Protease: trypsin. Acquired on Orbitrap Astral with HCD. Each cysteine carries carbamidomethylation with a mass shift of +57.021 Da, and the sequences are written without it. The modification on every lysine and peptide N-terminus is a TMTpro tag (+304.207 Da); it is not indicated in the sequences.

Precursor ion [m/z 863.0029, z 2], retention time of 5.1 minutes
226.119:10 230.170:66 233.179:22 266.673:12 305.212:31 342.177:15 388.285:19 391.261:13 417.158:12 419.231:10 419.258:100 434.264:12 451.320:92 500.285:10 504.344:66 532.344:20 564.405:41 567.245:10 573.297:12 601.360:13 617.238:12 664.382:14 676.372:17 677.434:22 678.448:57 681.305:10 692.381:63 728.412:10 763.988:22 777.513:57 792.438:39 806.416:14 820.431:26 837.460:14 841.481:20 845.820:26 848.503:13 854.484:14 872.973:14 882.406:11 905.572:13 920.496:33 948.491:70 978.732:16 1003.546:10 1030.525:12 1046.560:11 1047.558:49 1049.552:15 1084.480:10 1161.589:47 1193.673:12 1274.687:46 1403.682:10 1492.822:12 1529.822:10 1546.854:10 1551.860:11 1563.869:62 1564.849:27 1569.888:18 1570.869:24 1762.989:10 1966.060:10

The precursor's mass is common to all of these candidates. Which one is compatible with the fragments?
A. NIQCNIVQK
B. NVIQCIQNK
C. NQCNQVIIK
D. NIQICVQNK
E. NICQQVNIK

E, sequence NICQQVNIK.

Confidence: near certain
Fragment matches: b1 419.258, y1 451.320, b5 948.491, a2 504.344, y3 678.448, y4 777.513, b6 1047.558, b8 1274.687, y2 564.405, a4 792.438, a5 920.496, cleaved tag 305.212, b4 820.431, b2 532.344, internal-QVN 342.177, parent-NH3++ 854.484, a3 664.382, y5 905.572, a1 391.261, b6-NH3 1030.525, y7 1193.673, internal-CQQ 417.158